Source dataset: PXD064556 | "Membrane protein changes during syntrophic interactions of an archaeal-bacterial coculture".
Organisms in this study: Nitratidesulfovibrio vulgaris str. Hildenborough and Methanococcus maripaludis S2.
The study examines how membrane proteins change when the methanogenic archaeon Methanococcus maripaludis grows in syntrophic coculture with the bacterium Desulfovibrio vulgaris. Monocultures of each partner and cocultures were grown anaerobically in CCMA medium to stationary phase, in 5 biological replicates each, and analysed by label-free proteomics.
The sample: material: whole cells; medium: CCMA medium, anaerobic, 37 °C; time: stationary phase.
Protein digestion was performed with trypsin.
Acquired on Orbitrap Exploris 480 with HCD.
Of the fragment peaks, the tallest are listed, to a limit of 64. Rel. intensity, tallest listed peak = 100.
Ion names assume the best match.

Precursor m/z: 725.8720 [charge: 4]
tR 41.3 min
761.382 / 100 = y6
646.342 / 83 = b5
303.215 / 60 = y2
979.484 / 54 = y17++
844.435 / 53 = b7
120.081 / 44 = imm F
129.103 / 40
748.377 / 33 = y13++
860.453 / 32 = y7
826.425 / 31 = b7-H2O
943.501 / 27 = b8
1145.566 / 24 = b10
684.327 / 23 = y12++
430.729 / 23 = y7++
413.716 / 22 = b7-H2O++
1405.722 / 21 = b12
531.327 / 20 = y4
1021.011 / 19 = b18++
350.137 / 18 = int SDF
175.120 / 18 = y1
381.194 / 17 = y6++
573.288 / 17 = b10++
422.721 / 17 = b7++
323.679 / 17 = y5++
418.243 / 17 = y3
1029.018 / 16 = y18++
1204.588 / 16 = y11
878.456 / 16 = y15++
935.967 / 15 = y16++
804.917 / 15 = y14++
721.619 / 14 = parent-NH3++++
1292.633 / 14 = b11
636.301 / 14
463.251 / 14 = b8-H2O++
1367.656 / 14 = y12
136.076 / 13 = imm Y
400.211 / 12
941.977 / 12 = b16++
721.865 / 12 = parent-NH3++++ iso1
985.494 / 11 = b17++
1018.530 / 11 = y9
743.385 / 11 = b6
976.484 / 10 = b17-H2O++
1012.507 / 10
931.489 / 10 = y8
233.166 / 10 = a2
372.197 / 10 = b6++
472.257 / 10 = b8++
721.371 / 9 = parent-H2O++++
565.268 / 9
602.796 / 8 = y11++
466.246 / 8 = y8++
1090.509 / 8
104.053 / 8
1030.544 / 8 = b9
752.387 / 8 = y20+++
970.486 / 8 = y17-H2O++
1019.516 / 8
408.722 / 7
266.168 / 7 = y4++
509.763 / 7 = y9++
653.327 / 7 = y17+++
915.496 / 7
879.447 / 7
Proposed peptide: FLRNDPTVSDFIKYGESAVDDIDKR, 99%
PTMs: none
Elemental formula: C128H198N34O43
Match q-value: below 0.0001
From protein: Methyl-coenzyme M reductase I, protein D (mcrD, Q6LWZ8)
Taxon: Methanococcus maripaludis
Precursor neutral mass: 2899.459 Da
Order not fixed by the main ion series: F1-D5, G15-E16